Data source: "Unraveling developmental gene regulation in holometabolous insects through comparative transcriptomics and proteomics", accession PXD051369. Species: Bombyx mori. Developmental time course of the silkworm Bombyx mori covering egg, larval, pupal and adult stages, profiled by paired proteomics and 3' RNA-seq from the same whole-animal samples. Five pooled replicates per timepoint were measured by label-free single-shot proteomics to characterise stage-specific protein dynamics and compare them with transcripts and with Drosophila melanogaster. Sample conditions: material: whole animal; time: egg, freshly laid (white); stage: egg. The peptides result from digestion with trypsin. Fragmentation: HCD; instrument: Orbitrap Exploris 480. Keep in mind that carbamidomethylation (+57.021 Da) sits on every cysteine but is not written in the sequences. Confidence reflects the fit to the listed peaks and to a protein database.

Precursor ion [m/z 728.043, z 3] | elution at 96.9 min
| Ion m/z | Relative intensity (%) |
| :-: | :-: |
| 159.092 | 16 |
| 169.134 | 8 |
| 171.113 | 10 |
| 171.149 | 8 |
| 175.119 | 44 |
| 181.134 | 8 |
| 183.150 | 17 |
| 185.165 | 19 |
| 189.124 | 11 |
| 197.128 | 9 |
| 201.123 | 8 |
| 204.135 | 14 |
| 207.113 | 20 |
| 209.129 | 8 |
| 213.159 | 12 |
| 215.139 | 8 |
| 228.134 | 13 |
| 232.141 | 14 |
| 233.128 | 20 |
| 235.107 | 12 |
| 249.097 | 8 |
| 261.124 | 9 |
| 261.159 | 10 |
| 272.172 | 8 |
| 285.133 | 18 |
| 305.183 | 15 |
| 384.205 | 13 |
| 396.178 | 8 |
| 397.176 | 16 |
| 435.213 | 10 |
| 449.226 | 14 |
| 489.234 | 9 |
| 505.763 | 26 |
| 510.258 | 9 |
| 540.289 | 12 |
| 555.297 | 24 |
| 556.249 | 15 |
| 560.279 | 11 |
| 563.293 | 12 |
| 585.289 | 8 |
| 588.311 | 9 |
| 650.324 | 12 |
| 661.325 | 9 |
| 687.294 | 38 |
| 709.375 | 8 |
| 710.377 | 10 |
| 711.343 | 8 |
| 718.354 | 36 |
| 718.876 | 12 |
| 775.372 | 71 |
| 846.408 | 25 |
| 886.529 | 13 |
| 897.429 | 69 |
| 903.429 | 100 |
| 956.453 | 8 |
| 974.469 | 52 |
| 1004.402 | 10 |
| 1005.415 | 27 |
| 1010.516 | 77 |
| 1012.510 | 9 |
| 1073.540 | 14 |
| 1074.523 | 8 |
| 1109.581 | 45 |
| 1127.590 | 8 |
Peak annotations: 903.43 [y10+] | 1010.52 [b9+] | 775.37 [y8+] | 897.43 [b8+] | 974.47 [y11+] | 1109.58 [b10+] | 175.12 [y1+] | 687.29 [b6+] | 718.35 [y7+] | 505.76 [b9++] | 846.41 [y9+] | 555.30 [b10++] | 185.17 [internal-IV-CO] | 285.13 [internal-HF] | 556.25 [b5+] | 449.23 [b8++] | 1073.54 [y12+] | 228.13 [internal-VAG] | 213.16 [internal-IV] | 560.28 [y5+] | 171.11 [internal-VA] | 661.33 [y6+] | 956.45 [y11-H2O+]
Best match: AAEHFMPLIVVAGAGGTAQGER
Assignment confidence: 99%
PTMs: none
Formula: C95H152N28O29S
Monoisotopic mass: 2181.1001 Da
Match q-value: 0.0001
Neutral mass: 2181.107 Da